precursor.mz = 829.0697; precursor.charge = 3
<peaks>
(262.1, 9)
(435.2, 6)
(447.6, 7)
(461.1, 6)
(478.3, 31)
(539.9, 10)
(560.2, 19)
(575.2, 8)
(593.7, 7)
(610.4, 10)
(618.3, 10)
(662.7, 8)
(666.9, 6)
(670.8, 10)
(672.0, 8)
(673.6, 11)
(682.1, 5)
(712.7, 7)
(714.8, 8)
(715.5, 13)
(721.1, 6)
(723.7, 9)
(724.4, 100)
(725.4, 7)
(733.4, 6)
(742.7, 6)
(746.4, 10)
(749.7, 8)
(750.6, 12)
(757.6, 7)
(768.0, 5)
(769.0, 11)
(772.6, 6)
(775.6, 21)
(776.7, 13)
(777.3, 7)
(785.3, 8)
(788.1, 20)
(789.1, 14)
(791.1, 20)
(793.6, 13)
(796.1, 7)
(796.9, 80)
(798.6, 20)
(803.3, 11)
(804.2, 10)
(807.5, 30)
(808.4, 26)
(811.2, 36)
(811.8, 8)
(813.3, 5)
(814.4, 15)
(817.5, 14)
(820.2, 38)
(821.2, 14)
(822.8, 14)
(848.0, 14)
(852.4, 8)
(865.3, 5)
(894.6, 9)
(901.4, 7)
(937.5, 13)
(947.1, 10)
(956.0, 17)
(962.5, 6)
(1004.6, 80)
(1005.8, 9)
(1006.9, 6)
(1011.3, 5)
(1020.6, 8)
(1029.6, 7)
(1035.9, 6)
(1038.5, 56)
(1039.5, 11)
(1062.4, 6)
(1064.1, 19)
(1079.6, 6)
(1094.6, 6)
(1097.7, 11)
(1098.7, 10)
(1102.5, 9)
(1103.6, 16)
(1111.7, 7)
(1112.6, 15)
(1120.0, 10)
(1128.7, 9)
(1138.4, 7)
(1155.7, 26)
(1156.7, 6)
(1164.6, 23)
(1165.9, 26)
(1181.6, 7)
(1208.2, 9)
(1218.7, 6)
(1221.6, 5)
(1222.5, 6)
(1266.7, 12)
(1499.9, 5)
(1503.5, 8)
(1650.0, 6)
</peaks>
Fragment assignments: y2 +SR 262.1, y4 +SE 478.3, y8 852.4, y10 +GE 1038.5, y12 +LD 1266.7, y14++ +AK[TMT6plex] 848.0, y16++ +SE 956.0, y18++ +SE 1064.1, b7++ 610.4, b8++ +L 666.9, b9++ +D 724.4, b11++ +GE 817.5, b15++ 1004.6, b17++ +SE 1112.6, y7-H2O 733.4, b9-H2O++ 715.5, b13-H2O++ 894.6, b17-H2O++ 1103.6, b3 or y5-H2O 575.2, b14++ or y16-H2O++ 947.1, y10 isotope 1039.5
ID: [TMT6plex]-ESESEAK[TMT6plex]LDGETASDSESR
Probability correct: 99%
Modifications: a TMT 6/10/11-plex tag on the N-terminus and a TMT 6/10/11-plex tag on K7
Elemental formula: C94[13C]8H167N25[15N]2O44
Precursor mass error: +0.1 ppm
Bond coverage: 9 of 18
Protein: Phosphatidate cytidylyltransferase 2 (Cds2, Q99L43)
Location: 19-37
Taxon: Mus musculus

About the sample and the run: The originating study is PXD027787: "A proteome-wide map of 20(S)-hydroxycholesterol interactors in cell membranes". The sample is from Mus musculus. Biotinylated probe pulldowns from NIH3T3 cell lysates; on-bead reduction, alkylation and trypsin digestion; C18 stage-tip desalting; TMT6/TMT10 labelling or label-free; Orbitrap Eclipse with real-time search and Q Exactive HF. Recorded for this sample: strain: NIH3T3; material: cell lysate; extract: biotinylated 20(S)-hydroxycholesterol probe pulldown; method: TMT10plex labelling, real-time search. The digestion used trypsin. Tandem mass spectra were obtained by CID. MS2 resolution: low (0.5 m/z tolerance).